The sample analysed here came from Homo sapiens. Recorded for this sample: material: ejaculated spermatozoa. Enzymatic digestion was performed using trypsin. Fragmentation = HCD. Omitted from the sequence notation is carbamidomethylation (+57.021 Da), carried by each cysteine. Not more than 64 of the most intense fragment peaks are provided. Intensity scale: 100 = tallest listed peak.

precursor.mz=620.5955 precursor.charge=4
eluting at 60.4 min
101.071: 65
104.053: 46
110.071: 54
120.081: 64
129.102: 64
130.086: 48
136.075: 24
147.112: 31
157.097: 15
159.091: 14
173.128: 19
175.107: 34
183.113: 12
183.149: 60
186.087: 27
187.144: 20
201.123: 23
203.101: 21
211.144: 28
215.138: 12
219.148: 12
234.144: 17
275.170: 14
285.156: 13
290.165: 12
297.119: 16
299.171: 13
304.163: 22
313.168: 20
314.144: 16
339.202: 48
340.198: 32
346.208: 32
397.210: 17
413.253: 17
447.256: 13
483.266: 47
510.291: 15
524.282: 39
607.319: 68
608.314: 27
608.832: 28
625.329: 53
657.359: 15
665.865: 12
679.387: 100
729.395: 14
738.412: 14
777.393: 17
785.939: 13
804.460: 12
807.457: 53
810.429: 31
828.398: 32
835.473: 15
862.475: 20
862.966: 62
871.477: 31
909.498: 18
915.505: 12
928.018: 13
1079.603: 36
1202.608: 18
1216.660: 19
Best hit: PLQGQTLQGQVLHGLVMPVHAQK (99%)
Molecular formula: C110H183N33O30S
Theoretical neutral mass: 2478.3529 Da
Precursor error: -0.0 ppm
Bond coverage: 16 of 22
Protein's organism: Homo sapiens
Measured neutral mass: 2478.353 Da
Order not fixed by the main ion series: P1-L2, G4-Q5, G9-L12, P18-V19
Annotated peaks:
101.071: 65 = imm. Q
104.053: 46 = imm. M
110.071: 54 = imm. H
120.081: 64 = none
129.102: 64 = y1-H2O
130.086: 48 = y1-NH3
136.075: 24 = none
147.112: 31 = y1
157.097: 15 = none
159.091: 14 = none
173.128: 19 = none
175.107: 34 = none
183.113: 12 = none
183.149: 60 = a2
186.087: 27 = internal QG
187.144: 20 = internal TL-CO
201.123: 23 = none
203.101: 21 = none
211.144: 28 = b2
215.138: 12 = internal TL
219.148: 12 = none
234.144: 17 = none
275.170: 14 = y2
285.156: 13 = internal GQV
290.165: 12 = none
297.119: 16 = none
299.171: 13 = internal LQG
304.163: 22 = none
313.168: 20 = none
314.144: 16 = internal QGQ
339.202: 48 = b3
340.198: 32 = y6++
346.208: 32 = y3
397.210: 17 = none
413.253: 17 = none
447.256: 13 = none
483.266: 47 = y4
510.291: 15 = none
524.282: 39 = b5
607.319: 68 = b6-H2O
608.314: 27 = none
608.832: 28 = y11++
625.329: 53 = b6
657.359: 15 = none
665.865: 12 = none
679.387: 100 = y6
729.395: 14 = b14++
738.412: 14 = b7
777.393: 17 = none
785.939: 13 = b15++
804.460: 12 = none
807.457: 53 = y15++
810.429: 31 = y7
828.398: 32 = none
835.473: 15 = b16++
862.475: 20 = none
862.966: 62 = y16-NH3++
871.477: 31 = y16++
909.498: 18 = y8
915.505: 12 = none
928.018: 13 = y17++
1079.603: 36 = y10
1202.608: 18 = none
1216.660: 19 = y11